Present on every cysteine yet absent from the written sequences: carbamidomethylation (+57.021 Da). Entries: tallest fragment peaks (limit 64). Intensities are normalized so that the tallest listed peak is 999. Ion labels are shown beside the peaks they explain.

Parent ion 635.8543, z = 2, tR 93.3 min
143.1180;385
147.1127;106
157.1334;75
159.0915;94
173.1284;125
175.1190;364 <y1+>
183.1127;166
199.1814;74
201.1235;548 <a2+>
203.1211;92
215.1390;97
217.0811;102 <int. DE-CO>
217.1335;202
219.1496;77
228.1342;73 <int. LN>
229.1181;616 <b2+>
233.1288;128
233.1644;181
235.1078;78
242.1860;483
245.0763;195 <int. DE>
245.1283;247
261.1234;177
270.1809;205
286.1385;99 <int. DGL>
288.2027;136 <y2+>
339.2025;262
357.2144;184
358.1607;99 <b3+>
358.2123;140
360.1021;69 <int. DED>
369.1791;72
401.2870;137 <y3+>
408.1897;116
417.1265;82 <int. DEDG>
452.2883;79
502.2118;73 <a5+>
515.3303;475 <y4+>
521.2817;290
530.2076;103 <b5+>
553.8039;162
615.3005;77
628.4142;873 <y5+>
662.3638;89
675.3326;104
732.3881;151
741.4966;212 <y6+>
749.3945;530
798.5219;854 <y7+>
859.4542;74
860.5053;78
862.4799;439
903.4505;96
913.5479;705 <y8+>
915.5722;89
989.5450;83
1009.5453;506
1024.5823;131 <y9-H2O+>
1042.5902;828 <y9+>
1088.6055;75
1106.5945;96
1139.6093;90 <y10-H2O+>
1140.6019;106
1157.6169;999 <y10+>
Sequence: IDEDGLLNLIR, 99%
Modified residues: none | Formula: C55H95N15O19 | Matched intensity: 53% | Bonds covered: 10 of 10 | Protein: Replication factor C subunit 1 (RFC1, P35251)

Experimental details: Sampled organism(s): Homo sapiens. Experimental condition: strain: NB4; material: cells; medium: RPMI-1640; method: label-free nanoLC-MS/MS, Q Exactive, Top10 HCD. Fragmentation technique: HCD.